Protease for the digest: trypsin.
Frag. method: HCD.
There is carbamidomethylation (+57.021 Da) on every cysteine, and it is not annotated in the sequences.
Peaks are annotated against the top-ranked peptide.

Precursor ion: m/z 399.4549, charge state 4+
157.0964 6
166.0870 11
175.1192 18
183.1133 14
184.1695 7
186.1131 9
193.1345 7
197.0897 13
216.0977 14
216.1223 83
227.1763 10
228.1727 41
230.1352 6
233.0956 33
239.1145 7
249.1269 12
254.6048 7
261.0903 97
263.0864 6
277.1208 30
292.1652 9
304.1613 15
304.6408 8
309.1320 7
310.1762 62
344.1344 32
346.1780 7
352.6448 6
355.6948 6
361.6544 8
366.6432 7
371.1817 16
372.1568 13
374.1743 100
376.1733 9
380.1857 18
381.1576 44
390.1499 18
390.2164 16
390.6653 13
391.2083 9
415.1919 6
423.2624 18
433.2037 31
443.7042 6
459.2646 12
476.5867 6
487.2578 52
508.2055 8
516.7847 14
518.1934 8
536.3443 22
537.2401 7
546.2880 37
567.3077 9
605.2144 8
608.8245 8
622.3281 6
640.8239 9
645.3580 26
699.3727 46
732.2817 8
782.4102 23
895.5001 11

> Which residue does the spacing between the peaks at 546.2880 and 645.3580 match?
Difference 99.0700, in line with valine (V) (residue mass 99.0684).

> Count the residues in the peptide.
It contains 13 residues.

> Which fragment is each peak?
| m/z | ion |
|---|---|
| 175.1192 | y1 |
| 304.1613 | y2 |
| 433.2037 | y3 |
| 546.2880 | y4 |
| 645.3580 | y5 |
| 782.4102 | y6 |
| 895.5001 | y7 |
| 516.7847 | y8^2 |
| 567.3077 | y9^2 |
| 640.8239 | y10^2 |
| 216.0977 | b2 |
| 415.1919 | y3-H2O |
| 608.8245 | y10-CH4SO^2 |

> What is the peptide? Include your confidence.
SQVM[+15.9949]THLHVIEER
Conf.: 99%
Next best: none found

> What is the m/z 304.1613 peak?
m/z 304.1613 = y2; the last 2 residues (ER), charge 1+.

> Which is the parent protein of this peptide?
Amyloid beta precursor like protein 2 (APLP2, Q06481), residues 527 to 539.

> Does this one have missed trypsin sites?
None present.